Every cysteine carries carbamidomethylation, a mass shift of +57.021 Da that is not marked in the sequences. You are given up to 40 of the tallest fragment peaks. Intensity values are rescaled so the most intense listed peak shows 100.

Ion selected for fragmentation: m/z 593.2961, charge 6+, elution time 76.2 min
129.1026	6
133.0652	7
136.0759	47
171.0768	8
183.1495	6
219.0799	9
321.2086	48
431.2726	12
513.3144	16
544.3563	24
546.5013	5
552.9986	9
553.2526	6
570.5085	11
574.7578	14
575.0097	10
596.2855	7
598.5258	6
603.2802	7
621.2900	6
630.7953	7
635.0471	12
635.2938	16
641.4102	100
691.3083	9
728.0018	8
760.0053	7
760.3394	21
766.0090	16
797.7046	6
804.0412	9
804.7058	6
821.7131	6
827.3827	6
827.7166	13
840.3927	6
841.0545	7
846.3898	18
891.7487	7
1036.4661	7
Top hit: DMFRKNEEVYGVHSTYDHSLAGYTLPLQRK (low)
Precursor neutral mass: 3553.733 Da
Assigned peaks:
- 431.2726: y3
- 544.3563: y4
- 641.4102: y5
- 321.2086: y5^2
- 1036.4661: b17^2
- 691.3083: b17^3
- 766.0090: b19^3
- 827.3827: b21^3
- 846.3898: b22^3
- 129.1026: y1-H2O
- 219.0799: a2
- 136.0759: immonium Y
- 827.7166: b21^3 isotope

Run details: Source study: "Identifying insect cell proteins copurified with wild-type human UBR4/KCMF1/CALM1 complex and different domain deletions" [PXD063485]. The origin of the sample is Trichoplusia ni. Conditions of this sample: strain: High Five cells; material: purified recombinant human UBR4/KCMF1/CALM1 complex with copurified insect proteins; extract: HisTrap affinity and size-exclusion purification. Enzymatic digestion was performed using Asp-N. Recorded with HCD fragmentation (instrument: Orbitrap Exploris 480).